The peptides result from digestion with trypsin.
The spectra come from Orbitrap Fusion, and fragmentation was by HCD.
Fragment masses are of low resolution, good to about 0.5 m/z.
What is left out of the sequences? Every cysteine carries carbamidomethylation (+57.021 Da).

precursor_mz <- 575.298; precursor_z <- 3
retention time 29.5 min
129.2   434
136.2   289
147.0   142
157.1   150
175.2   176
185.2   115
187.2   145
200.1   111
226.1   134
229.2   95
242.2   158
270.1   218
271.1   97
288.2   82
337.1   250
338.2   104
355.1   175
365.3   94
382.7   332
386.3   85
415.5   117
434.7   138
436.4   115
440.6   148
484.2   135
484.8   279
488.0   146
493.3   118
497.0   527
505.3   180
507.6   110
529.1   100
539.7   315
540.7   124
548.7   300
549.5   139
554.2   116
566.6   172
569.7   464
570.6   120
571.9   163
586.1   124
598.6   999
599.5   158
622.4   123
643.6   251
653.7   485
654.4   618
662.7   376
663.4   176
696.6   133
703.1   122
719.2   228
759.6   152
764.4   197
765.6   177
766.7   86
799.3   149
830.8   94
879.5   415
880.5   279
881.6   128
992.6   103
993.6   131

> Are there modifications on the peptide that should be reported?
No modification to report.

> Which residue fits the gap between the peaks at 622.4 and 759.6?
Taking the difference yields 137.2, in agreement with histidine (H), residue mass 137.1.

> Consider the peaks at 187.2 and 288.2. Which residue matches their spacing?
The gap equals 101.0 and corresponds to threonine (T), which has a residue mass of 101.0.

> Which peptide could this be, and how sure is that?
EGTLQVEHAHLAYQK (high)

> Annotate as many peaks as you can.
m/z 129.2: y1-H2O
m/z 136.2: immonium Y
m/z 147.0: y1
m/z 187.2: b2
m/z 270.1: b3-H2O
m/z 288.2: b3
m/z 484.2: y8^2 or b13^3
m/z 529.1: b5
m/z 548.7: y9^2
m/z 569.7: parent-H2O^3
m/z 598.6: y10^2
m/z 622.4: y5
m/z 662.7: y11^2
m/z 719.2: y12^2
m/z 759.6: y6

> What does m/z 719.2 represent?
At m/z 719.2 the ion is y12^2, which denotes the last 12 residues (LQVEHAHLAYQK), charge 2+.

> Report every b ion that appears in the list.
b2, b3 and b5.

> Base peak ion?
The peak at m/z 598.6 is the ion y10^2, which here means the last 10 residues (VEHAHLAYQK), charge 2+.